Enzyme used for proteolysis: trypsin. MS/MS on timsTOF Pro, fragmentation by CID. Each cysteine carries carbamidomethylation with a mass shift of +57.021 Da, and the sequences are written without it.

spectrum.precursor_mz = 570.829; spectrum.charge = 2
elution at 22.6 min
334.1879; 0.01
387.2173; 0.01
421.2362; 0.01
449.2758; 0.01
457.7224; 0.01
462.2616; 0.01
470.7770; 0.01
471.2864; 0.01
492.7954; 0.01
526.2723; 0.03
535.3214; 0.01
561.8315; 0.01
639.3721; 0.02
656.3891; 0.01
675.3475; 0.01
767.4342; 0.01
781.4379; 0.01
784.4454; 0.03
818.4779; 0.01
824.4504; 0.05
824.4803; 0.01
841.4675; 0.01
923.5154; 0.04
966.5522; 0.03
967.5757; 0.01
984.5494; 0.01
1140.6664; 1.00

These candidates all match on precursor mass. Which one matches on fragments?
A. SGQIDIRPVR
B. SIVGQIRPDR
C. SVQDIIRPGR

B

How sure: confident, 99%
Peak labels:
  421.2362 y7++
  462.2616 y8-NH3++
  470.7770 y8++
  526.2723 y4-NH3
  561.8315 precursor-H2O++
  639.3721 y5-NH3
  656.3891 y5
  767.4342 y6-NH3
  784.4454 y6
  824.4504 y7-NH3
  841.4675 y7
  923.5154 y8-NH3
  966.5522 b9